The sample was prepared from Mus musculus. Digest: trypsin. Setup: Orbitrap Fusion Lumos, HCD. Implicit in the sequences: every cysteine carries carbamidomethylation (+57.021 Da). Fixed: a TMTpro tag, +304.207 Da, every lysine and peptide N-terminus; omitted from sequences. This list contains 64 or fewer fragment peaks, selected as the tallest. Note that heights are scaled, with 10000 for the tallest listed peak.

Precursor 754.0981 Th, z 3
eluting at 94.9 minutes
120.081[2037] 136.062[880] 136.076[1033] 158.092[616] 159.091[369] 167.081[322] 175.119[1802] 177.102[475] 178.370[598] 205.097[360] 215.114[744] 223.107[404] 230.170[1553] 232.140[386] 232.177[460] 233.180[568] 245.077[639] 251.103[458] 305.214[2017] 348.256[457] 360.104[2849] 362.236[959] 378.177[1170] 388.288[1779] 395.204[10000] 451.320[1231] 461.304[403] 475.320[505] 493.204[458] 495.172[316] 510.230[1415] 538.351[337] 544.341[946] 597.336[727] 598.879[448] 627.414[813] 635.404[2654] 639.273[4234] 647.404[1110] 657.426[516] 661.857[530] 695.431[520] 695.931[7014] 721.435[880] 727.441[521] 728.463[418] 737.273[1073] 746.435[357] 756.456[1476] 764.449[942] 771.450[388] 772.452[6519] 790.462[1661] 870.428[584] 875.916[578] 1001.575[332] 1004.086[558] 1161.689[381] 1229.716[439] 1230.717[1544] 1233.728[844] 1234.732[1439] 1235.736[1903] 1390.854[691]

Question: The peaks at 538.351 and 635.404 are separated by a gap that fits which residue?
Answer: Observed difference: 97.053. Matching residue: proline (P). Residue mass: 97.053.

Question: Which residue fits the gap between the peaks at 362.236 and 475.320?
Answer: It works out to 113.084, which fits leucine or isoleucine (L/I) (residue mass 113.084).

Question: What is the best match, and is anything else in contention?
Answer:
  GLS[Phospho]LDPPKEPSK [very strong]

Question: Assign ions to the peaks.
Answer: y_1 451.320 | y_2 538.351 | y_3 635.404 | y_4 764.449 | y_5++ 598.879 | y_6++ 647.404 | y_7 1390.854 | y_7++ 695.931 | b_1 362.236 | b_2 475.320 | b_5 870.428 | y_4-H2O 746.435 | b_3-H3PO4 544.341 | b_4-H3PO4 657.426 | b_5-H3PO4 772.452 | parent-H3PO4+++ 721.435 | int. PPK 627.414 | int. PPKE 756.456 | cleaved tag 305.214

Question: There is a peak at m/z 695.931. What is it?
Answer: At m/z 695.931: y_7++, corresponding to the last 7 residues (PPKEPSK), charge 2+.

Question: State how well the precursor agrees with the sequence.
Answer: The calculated m/z comes out at 754.0972, for an error of +1.2 ppm.

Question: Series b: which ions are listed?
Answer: b1, b2 and b5.